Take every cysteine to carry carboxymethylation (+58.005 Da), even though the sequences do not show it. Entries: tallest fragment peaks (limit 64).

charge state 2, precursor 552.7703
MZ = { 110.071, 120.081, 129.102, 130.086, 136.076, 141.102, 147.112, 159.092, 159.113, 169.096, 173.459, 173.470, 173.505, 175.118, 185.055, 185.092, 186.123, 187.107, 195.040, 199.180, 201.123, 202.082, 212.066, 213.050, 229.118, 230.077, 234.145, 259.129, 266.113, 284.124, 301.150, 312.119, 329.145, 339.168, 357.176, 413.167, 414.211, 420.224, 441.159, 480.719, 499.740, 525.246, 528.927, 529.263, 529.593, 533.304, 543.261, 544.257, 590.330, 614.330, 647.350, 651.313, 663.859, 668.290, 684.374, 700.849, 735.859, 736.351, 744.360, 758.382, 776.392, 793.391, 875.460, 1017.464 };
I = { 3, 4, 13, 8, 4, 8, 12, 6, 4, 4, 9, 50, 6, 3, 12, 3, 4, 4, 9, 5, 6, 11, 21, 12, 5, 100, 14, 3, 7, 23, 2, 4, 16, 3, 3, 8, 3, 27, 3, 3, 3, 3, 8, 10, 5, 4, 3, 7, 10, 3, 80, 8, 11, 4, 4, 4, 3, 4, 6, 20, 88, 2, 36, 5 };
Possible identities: {"DNVEGGIWSK": 0.99}
Theoretical neutral mass: 1103.5247 Da; Bonds covered: 8 of 9; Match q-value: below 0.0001; Measured neutral mass: 1103.526 Da; Residues whose order the peaks leave open: D1-N2
Assignments:
| m/z | ion |
|---|---|
| 230.077 | b2 |
| 776.392 | y7 |
| 647.350 | y6 |
| 875.460 | y8 |
| 420.224 | y3 |
| 212.066 | b2-H2O |
| 758.382 | y7-H2O |
| 329.145 | b3 |
| 234.145 | y2 |
| 129.102 | y1-H2O |
| 213.050 | b2-NH3 |
| 147.112 | y1 |
| 202.082 | a2 |
| 590.330 | y5 |
| 130.086 | y1-NH3 |
| 544.257 | precursor-NH3++ |
| 159.092 | Imm-W |
| 201.123 | internal-VE-CO |
| 229.118 | internal-VE |
| 668.290 | b7-NH3 |
| 533.304 | y4 |
| 312.119 | b3-NH3 |
| 357.176 | internal-EGGI |
| 414.211 | internal-GGIW |
| 441.159 | b4-NH3 |
| 301.150 | a3 |

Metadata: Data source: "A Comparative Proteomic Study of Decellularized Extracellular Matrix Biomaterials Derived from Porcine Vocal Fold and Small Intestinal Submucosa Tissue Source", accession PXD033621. The sample originates from Sus scrofa. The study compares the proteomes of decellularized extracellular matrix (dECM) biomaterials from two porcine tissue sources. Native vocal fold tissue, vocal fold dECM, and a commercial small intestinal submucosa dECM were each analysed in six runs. Experimental condition: material: vocal fold; treatment: decellularized. The enzyme used for digestion was trypsin. Measured on Orbitrap Fusion.